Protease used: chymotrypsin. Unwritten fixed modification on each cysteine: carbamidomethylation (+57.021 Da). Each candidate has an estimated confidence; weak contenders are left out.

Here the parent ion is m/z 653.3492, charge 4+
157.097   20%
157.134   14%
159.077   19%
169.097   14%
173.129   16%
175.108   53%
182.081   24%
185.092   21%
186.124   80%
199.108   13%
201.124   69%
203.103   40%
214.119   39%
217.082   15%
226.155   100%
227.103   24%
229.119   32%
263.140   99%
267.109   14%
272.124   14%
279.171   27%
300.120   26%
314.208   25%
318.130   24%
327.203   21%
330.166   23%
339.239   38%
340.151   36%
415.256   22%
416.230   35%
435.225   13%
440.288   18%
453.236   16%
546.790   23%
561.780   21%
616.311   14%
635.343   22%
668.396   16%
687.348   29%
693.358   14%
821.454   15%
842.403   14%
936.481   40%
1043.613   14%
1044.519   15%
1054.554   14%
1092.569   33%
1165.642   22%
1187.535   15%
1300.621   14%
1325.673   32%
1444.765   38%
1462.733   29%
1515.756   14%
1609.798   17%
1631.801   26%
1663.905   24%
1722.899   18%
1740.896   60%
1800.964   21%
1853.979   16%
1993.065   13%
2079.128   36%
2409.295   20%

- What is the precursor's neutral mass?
  2609.368 Da, where the mass equals 4 times (m/z − 1.00728).

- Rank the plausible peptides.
  TTDLTPKIPKSKLENQEAAEHFL, 99%

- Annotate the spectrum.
  175.108 a2, 185.092 b2-H2O, 203.103 b2, 272.124 int. EAA, 279.171 y2, 300.120 b3-H2O, 318.130 b3, 327.203 int. TPK, 330.166 int. TDL, 339.239 int. PKI, 416.230 y3, 440.288 int. LTPK, 616.311 y5, 687.348 y6, 1165.642 b11-NH3, 1187.535 y10, 1300.621 y11, 1515.756 y13, 1722.899 y15-H2O, 1740.896 y15, 1853.979 y16, 2079.128 y18

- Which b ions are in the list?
  b2 and b3.